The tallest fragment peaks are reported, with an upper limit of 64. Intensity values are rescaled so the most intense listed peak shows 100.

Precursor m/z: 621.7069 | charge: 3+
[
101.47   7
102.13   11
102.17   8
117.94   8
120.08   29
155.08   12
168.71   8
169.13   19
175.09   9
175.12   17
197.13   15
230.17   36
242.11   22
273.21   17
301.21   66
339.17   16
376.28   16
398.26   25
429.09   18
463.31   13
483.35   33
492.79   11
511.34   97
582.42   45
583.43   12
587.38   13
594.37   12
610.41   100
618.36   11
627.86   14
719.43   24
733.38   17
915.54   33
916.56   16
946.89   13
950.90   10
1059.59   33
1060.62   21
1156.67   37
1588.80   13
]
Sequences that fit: {"(+229.16)-APLVPPGSPVVNALFR": "99%"}
Modified residues: a TMT 6/10/11-plex tag on the N-terminus
Error: +0.4 ppm
Intensity explained: 69%
Bonds covered: 7 of 15
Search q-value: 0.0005
Organism: Rattus norvegicus
Observed mass: 1862.099 Da
Stretches of unproven order: G7-S8, P9-F15
Assigned peaks: 175.12 (y1), 915.54 (y8), 1059.59 (y10), 301.21 (b1), 398.26 (b2), 511.34 (b3), 610.41 (b4), 492.79 (y9-H2O 2+), 618.36 (y12-H2O 2+), 273.21 (a1), 483.35 (a3), 582.42 (a4), 155.08 (int PG), 169.13 (int VP-CO), 197.13 (int VP), 242.11 (int PGS), 339.17 (int PPGS), 594.37 (int PVVNAL), 120.08 (imm F), 230.17 (whole tag)

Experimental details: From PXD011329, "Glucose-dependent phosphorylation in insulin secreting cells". This one is from Rattus norvegicus. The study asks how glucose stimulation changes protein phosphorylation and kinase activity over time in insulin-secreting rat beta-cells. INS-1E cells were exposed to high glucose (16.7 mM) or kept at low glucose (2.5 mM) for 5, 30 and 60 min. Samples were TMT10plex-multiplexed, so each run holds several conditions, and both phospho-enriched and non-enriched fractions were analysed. Sample details: strain: INS-1E; material: cell lysate; medium: Krebs-Ringer bicarbonate HEPES buffer; multiplexed conditions: high glucose 16.7 mM and low glucose 2.5 mM at 5, 30 and 60 min. Protease: trypsin. The instrument was LTQ Orbitrap Elite.